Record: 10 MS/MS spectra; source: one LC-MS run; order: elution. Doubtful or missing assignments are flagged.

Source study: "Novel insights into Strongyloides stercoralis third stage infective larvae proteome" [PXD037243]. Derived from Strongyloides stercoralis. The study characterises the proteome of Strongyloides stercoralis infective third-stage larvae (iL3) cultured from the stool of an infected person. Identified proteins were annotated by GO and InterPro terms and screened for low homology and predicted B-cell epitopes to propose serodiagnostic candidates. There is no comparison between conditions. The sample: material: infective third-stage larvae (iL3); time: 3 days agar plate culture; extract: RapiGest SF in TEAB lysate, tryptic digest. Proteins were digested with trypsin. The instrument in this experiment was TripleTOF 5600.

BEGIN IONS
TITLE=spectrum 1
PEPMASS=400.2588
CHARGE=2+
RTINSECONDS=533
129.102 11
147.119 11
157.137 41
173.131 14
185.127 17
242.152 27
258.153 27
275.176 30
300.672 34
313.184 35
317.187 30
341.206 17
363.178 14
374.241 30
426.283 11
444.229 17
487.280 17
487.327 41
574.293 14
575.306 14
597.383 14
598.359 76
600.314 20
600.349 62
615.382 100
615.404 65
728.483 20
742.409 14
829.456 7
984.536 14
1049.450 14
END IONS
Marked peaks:
* 129.102 = y1-H2O
* 185.127 = b2
* 275.176 = y2
* 313.184 = b3
* 374.241 = y3
* 487.327 = y4
* 598.359 = y5-NH3
* 615.382 = y5
Best match: ALQIVQK
Confidence: likely
Not ruled out: none close

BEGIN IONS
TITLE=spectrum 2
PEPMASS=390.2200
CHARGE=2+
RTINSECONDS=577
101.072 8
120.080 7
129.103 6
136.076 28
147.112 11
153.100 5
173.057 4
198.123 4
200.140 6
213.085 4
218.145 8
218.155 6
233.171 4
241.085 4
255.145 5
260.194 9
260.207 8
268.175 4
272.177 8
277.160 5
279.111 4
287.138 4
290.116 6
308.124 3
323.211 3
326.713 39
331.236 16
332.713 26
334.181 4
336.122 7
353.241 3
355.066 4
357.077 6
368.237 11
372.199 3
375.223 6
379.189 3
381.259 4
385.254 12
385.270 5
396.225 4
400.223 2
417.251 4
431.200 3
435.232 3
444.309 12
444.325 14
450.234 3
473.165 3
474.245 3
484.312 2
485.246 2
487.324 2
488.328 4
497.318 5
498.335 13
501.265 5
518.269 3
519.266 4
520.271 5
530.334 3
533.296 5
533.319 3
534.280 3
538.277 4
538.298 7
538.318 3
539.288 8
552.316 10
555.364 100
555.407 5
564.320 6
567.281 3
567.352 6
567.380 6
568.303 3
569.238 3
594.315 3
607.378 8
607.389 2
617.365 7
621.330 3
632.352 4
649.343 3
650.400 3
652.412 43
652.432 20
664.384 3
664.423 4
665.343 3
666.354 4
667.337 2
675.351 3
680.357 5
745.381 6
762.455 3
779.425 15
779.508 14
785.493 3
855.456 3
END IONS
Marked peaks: -
Best match: no peptide assigned

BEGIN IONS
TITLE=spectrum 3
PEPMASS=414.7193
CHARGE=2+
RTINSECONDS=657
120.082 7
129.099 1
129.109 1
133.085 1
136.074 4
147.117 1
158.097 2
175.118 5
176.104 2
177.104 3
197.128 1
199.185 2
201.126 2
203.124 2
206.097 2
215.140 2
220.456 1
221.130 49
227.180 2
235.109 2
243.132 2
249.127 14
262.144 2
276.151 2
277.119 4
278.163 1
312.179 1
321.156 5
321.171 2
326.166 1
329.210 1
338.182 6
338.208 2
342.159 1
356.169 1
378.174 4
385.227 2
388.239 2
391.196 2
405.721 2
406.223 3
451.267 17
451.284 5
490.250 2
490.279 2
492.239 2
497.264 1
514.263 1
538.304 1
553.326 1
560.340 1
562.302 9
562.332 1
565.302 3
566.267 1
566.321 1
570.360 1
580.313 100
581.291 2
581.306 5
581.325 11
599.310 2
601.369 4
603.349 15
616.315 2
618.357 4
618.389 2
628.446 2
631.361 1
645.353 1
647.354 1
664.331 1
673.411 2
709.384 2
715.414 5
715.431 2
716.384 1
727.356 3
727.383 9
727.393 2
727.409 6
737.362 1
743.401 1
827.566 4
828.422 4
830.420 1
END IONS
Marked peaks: -
Best match: not identified

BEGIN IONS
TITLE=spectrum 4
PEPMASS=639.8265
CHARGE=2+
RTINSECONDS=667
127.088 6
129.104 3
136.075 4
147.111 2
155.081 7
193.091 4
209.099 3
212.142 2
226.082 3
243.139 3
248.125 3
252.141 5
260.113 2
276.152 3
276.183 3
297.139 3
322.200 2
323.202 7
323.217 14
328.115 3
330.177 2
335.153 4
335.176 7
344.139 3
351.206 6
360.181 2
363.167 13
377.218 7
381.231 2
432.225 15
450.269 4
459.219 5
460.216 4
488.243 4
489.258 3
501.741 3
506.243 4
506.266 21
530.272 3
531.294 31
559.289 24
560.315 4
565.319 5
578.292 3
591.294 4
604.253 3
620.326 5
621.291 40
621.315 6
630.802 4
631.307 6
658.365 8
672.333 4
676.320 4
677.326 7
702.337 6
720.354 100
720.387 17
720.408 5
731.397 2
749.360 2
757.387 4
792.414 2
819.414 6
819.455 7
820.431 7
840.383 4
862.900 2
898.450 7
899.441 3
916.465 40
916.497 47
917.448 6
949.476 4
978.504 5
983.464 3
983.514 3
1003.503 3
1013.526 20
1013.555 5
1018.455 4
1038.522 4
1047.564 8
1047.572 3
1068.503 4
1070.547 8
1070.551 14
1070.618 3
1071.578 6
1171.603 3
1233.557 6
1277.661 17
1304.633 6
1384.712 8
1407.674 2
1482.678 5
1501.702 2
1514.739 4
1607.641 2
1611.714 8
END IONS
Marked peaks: -
Best match: unassigned

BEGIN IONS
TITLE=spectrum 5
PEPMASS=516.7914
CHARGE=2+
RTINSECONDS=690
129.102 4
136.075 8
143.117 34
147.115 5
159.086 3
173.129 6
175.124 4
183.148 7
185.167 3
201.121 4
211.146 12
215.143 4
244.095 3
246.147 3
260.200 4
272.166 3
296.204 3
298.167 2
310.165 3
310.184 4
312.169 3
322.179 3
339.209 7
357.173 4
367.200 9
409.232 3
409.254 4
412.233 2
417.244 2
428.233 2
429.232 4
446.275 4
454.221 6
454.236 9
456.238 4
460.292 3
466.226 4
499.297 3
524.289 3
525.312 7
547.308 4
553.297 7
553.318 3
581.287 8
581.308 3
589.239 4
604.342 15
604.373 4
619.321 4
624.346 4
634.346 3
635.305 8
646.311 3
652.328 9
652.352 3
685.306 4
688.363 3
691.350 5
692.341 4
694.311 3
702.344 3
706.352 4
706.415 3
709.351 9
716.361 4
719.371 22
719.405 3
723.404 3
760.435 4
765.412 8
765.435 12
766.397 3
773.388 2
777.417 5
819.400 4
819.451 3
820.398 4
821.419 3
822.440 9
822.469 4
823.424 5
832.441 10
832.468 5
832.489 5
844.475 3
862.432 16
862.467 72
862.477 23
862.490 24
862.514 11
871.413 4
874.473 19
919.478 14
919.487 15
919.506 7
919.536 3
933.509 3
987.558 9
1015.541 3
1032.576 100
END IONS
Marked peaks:
* 173.129 = a2
* 201.121 = b2
* 429.232 = b4
* 446.275 = y4
* 604.342 = y6
* 702.344 = y7-NH3
* 719.371 = y7
* 832.441 = y8
* 919.487 = y9
* 1032.576 = precursor
Best match: LSLDGTASLR
Confidence: likely
Not ruled out: none close

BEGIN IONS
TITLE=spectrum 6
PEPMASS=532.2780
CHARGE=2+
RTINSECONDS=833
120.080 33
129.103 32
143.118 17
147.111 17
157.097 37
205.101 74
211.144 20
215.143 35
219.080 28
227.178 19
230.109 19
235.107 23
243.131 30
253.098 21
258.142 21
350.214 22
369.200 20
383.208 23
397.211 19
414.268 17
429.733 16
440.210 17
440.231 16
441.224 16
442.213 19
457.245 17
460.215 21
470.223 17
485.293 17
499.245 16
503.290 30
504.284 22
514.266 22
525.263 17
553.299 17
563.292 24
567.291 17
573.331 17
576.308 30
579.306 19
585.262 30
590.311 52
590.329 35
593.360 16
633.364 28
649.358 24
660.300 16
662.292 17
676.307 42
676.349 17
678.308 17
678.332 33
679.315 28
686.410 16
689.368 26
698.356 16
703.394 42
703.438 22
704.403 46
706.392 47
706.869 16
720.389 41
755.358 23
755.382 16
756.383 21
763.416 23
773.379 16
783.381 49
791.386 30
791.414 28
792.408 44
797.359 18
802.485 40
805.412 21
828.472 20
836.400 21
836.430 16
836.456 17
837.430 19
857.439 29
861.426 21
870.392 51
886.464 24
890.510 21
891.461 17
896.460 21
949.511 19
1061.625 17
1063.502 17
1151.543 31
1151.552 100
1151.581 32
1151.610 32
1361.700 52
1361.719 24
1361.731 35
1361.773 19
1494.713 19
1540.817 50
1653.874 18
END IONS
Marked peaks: -
Best match: not identified

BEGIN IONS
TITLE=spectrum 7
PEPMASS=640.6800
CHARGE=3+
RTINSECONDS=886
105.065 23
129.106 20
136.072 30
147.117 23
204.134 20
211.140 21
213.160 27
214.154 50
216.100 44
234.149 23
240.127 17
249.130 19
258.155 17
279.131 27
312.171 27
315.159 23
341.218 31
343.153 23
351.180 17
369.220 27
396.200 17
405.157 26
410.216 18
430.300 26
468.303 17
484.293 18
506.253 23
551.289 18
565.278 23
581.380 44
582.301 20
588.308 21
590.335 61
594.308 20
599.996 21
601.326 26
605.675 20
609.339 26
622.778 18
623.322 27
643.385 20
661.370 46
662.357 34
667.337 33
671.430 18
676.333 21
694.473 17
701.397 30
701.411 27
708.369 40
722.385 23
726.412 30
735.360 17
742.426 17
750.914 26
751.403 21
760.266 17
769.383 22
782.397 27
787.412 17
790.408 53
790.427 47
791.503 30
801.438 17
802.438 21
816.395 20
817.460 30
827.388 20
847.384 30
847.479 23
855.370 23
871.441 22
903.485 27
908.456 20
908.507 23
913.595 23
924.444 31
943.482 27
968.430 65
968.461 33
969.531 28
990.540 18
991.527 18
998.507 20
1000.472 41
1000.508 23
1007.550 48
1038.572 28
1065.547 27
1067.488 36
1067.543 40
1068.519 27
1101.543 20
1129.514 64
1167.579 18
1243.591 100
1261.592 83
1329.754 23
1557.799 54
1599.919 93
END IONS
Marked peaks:
* 351.180 = b3-H2O
* 369.220 = y3
* 581.380 = y5
* 694.473 = y6
* 708.369 = b6
* 791.503 = y7
* 871.441 = b7
* 1000.472 = b8
* 1129.514 = b9
Best match: RPDEPLYEEPIIVPPR
Confidence: likely
Not ruled out: none close

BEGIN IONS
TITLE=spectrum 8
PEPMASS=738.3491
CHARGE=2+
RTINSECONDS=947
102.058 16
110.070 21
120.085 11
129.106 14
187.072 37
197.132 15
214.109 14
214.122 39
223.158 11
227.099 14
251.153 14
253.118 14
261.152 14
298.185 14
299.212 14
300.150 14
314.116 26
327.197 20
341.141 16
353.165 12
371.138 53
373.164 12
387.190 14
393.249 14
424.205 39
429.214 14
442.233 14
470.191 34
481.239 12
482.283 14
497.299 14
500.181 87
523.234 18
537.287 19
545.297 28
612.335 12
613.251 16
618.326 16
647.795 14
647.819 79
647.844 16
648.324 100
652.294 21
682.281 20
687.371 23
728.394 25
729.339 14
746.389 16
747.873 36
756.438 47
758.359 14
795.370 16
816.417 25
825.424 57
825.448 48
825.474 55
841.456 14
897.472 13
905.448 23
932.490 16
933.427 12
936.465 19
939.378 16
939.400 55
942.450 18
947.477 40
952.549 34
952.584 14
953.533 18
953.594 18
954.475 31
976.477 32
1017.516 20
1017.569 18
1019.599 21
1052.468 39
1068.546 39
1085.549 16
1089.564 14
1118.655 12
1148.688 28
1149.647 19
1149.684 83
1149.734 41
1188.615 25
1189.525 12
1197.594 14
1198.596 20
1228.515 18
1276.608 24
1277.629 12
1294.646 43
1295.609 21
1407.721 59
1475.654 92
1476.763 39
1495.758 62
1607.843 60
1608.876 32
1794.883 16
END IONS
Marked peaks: -
Best match: not identified

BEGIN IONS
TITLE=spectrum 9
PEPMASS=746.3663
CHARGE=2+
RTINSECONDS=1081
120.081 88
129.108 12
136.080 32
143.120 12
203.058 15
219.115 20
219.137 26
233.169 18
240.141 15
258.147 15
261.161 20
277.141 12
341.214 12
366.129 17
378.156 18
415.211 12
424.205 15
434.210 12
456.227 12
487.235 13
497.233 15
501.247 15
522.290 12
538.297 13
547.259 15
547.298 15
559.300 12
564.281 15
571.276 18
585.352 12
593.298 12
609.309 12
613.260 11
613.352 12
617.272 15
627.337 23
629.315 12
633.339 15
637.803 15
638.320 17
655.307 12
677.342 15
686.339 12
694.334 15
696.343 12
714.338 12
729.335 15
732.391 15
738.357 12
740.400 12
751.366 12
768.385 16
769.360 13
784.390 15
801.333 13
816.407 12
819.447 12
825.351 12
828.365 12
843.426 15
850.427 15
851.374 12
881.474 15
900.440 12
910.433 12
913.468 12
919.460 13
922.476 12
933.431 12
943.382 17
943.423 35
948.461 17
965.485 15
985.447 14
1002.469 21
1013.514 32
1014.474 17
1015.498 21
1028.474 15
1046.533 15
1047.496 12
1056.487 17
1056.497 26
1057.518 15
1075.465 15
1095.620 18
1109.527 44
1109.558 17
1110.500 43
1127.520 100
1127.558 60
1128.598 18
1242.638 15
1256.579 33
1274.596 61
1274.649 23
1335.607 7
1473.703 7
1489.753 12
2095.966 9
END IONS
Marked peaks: -
Best match: no peptide assigned

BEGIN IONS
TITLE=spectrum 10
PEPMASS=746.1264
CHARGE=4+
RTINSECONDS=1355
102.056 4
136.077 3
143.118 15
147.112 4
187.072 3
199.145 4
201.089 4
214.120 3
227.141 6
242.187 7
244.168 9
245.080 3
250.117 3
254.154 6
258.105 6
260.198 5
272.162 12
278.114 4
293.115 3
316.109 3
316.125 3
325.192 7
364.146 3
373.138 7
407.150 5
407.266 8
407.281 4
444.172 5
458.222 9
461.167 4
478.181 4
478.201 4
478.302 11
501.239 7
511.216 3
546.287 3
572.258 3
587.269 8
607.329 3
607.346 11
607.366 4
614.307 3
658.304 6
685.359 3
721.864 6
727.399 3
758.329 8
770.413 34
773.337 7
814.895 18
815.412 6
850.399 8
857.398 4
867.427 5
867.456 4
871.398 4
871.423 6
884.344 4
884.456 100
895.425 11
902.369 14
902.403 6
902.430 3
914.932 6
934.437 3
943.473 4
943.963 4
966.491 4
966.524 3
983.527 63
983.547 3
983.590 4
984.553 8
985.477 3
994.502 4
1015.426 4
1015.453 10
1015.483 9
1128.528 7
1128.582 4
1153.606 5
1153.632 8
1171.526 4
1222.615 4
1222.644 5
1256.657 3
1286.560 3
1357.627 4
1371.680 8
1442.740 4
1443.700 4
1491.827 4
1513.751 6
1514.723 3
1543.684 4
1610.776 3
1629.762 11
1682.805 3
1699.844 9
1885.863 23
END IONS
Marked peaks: -
Best match: unassigned